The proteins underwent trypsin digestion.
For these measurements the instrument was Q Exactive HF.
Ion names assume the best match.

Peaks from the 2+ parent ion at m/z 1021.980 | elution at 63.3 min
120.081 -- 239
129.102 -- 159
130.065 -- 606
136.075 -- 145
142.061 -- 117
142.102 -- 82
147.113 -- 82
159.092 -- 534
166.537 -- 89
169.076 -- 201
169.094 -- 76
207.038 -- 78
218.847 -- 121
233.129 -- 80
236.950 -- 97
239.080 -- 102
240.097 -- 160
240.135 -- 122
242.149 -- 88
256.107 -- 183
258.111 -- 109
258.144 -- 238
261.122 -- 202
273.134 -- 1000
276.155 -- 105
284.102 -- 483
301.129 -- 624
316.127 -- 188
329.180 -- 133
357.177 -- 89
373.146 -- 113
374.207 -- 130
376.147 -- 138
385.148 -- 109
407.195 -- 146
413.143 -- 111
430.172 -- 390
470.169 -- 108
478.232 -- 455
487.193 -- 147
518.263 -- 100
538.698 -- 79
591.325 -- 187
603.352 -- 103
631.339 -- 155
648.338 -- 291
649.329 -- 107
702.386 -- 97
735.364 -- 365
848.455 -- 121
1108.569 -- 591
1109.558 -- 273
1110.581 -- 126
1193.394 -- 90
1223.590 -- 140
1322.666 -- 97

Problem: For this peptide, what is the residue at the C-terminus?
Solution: The residue is lysine (K).

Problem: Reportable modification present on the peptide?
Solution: No, nothing to report.

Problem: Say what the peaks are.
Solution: 147.113 (y1), 276.155 (y2), 407.195 (y3), 478.232 (y4), 648.338 (y6), 735.364 (y7), 848.455 (y8), 1108.569 (y10), 1223.590 (y11), 1322.666 (y12), 301.129 (b2), 430.172 (b3), 487.193 (b4), 129.102 (y1-H2O), 258.144 (y2-H2O), 284.102 (b2-NH3), 413.143 (b3-NH3), 470.169 (b4-NH3), 273.134 (a2), 233.129 (internal-PY-CO), 242.149 (internal-GIA), 261.122 (internal-PY), 316.127 (internal-WE), 329.180 (internal-SGIA), 374.207 (internal-PYL), 376.147 (internal-DPY), 518.263 (internal-PYLSG), 120.081 (F immonium), 136.075 (Y immonium), 159.092 (W immonium)

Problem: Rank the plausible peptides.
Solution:
#1 NWEGFSVDPYLSGIAMEK, high